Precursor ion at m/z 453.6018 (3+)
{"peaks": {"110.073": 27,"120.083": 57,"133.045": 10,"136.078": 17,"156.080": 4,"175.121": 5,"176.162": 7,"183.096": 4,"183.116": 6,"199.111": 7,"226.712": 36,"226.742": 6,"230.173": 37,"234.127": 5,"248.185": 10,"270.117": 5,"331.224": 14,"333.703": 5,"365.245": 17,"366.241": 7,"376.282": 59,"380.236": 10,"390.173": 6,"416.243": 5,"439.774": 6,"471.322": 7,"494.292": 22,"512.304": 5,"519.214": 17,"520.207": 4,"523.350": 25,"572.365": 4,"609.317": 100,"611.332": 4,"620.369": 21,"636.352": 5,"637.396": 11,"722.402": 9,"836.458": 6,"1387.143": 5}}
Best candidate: [+229.1629]-TYDLNFK[+229.1629] (near certain, 99%)
Mods: a TMT 6/10/11-plex tag on the N-terminus and a TMT 6/10/11-plex tag on K7 | Elemental formula: C58[13C]8H101N11[15N]2O17 | Precursor error: +13.8 ppm | Matched intensity: 61%
Fragment annotation:
376.282	y1
523.350	y2
637.396	y3
331.224	b1
494.292	b2
609.317	b3
722.402	b4
836.458	b5
620.369	y3-NH3
120.083	F immonium
136.078	Y immonium
230.173	tag ion

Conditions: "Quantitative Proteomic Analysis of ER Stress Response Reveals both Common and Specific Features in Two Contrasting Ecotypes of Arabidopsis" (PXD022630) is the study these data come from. The sample originates from Arabidopsis thaliana. Sample details: material: whole seedlings. Digestion enzyme: trypsin. Note that the data were acquired on Q Exactive with HCD fragmentation.